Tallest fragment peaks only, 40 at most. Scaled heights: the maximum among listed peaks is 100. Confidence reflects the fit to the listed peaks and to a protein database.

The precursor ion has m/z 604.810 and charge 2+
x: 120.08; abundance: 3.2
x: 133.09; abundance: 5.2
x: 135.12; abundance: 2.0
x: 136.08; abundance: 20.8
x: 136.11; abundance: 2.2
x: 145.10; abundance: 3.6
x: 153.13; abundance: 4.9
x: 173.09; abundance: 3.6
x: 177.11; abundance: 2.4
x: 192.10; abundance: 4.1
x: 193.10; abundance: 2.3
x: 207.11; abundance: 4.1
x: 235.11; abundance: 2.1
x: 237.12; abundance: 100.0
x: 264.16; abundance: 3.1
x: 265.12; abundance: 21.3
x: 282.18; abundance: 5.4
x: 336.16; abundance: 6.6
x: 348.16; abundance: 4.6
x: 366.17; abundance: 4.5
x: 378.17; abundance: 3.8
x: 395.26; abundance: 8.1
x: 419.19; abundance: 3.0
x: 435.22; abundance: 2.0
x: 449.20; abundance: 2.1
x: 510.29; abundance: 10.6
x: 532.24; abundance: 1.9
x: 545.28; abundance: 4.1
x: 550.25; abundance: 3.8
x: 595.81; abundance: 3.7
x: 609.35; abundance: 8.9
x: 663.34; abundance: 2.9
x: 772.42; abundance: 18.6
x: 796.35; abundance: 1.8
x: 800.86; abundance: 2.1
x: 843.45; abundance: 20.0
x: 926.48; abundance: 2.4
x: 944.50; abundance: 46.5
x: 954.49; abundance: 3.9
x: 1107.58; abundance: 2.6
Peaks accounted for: y1 +K[Label:13C(6)] = 153.13 | y2 +E = 282.18 | y3 +L = 395.26 | y4 +D = 510.29 | y5 +V = 609.35 | y6 +Y = 772.42 | y7 +A = 843.45 | y8 +T = 944.50 | b2 +TY = 265.12 | b3 +T = 366.17 | y1-18 = 135.12 | y1-17 = 136.11 | y2-18 = 264.16 | y9-18^2+ = 545.28 | b3-18 = 348.16 | b4-18 = 419.19 | b7-18 = 796.35 | a2 = 237.12 | parent-18^2+ = 595.81 | internal TA-28 = 145.10 | internal TA = 173.09 | internal AY-28 = 207.11 | internal AY = 235.11 | internal YTA = 336.16 | internal YVD = 378.17 | internal TAYV = 435.22 | internal AYVD = 449.20 | immonium Y = 136.08
Match: TYTAYVDLEK[Label:13C(6)] (99%)
Formula: C49[13C]6H83N11O19
Theoretical neutral mass: 1207.6068 Da
Matched intensity: 90%
Bond coverage: 8 of 9
Source protein: Tyrosine--tRNA ligase, cytoplasmic (YARS1, P54577)
Protein positions: 288-297
Observed mass: 1207.605 Da
Order not shown by the fragments: T1-Y2

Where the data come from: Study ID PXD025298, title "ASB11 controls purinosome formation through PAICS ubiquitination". In terms of species, the sample is from Homo sapiens. Digestion was done with trypsin. The method of fragmentation was HCD.